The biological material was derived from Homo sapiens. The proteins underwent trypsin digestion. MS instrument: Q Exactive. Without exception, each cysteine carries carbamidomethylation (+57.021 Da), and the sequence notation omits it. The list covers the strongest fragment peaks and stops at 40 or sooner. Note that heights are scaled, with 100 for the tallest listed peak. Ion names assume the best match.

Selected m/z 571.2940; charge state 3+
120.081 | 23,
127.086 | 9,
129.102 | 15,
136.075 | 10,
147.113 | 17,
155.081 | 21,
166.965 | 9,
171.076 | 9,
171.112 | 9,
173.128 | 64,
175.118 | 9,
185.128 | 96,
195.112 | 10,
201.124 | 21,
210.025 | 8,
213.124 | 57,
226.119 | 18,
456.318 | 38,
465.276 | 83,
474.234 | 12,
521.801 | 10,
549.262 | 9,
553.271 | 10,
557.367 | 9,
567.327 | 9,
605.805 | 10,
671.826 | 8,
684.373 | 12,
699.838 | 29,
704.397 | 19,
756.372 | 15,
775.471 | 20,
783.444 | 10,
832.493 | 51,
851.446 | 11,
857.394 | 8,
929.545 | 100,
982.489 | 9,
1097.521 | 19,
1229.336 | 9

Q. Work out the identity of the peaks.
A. 175.118 is y1 | 567.327 is y4 | 704.397 is y5 | 851.446 is y6 | 982.489 is y7 | 1097.521 is y8 | 549.262 is y8²⁺ | 605.805 is y9²⁺ | 699.838 is y11²⁺ | 756.372 is y12²⁺ | 201.124 is b2 | 173.128 is a2 | 120.081 is Imm-F | 136.075 is Imm-Y

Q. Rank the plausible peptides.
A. SIIGMIDMFHKYTR (confidence 99%)

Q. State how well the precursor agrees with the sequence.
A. Calc. m/z 571.2935, error +0.9 ppm.